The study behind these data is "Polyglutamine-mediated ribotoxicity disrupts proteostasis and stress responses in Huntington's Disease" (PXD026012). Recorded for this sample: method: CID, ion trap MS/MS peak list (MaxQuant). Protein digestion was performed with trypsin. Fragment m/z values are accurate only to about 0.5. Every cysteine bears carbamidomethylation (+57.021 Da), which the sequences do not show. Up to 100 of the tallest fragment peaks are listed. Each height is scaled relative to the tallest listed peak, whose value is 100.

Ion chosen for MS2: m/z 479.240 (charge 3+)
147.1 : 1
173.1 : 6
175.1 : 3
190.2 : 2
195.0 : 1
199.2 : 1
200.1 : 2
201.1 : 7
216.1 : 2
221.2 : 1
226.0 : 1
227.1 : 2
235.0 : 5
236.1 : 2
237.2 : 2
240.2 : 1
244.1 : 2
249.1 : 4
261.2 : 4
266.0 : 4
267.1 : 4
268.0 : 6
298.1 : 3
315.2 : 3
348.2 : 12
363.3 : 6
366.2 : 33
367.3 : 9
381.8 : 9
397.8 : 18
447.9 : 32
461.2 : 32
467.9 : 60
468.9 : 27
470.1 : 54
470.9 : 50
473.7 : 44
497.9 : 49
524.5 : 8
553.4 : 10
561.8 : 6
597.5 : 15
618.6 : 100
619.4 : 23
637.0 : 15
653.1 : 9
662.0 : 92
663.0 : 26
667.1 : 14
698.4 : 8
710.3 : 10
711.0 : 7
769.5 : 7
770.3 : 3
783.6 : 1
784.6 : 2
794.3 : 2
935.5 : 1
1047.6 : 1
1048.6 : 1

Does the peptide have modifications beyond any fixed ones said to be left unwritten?
Negative.

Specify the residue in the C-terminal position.
R (arginine).

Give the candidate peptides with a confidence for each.
EALYYAKVYCR [90%]

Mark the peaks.
173.1 a2; 175.1 y1; 201.1 b2; 363.3 y5(2+); 470.1 b8(2+); 473.7 parent-18(3+); 497.9 y3; 561.8 y8(2+); 597.5 y4; 618.6 y9(2+)

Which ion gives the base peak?
That peak, m/z 618.6, is y9(2+): the last 9 residues (LYYAKVYCR), charge 2+.

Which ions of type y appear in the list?
y1, y3, y4, y5, y8 and y9.